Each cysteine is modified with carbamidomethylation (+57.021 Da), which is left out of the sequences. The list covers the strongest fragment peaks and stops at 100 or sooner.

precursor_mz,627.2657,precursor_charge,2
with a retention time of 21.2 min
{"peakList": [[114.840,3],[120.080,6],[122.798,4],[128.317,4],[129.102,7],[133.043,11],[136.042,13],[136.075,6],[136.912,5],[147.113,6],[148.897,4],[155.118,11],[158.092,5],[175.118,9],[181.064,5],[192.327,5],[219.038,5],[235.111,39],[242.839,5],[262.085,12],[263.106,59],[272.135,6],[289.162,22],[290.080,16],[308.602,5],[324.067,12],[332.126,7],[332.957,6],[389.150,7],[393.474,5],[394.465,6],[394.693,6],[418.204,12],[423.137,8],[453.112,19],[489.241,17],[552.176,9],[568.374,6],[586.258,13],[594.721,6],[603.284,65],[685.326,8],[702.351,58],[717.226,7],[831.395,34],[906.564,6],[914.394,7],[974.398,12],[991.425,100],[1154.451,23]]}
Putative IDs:
1. VM[Dioxidation]CEVNAENR, 0.90
Modifications: dioxidation on M2
Calculated monoisotopic mass: 1252.5176 Da
Error: -0.6 ppm
Share of listed intensity explained: 79%
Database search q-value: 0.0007
Protein: Small ribosomal subunit protein uS9 (rpsI, A5FJH0)
Position in protein: 84-93
Species: Flavobacterium johnsoniae
Stretches of unproven order: none
Peak annotations:
immonium C(cam): 133.043
y(1)-17: 158.092
y(1): 175.118
a(2): 235.111
internal CE-28: 262.085
b(2): 263.106
y(2)-17: 272.135
y(2): 289.162
internal CE: 290.080
internal M[Dioxidation]C: 324.067
internal CEV: 389.150
y(3): 418.204
b(3): 423.137
internal M[Dioxidation]CE: 453.112
y(4): 489.241
b(4): 552.176
y(5)-17: 586.258
y(5): 603.284
y(6)-17: 685.326
y(6): 702.351
y(7): 831.395
y(8)-17: 974.398
y(8): 991.425
y(9): 1154.451

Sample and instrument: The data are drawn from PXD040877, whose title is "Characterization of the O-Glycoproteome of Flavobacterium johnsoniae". Sample: Flavobacterium johnsoniae UW101. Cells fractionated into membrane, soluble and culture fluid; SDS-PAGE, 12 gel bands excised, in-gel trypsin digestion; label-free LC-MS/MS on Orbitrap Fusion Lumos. The sample: strain: UW101; extract: SDS-PAGE gel bands, trypsin digest. The digest was prepared with trypsin. The instrument in this experiment was Orbitrap Fusion Lumos.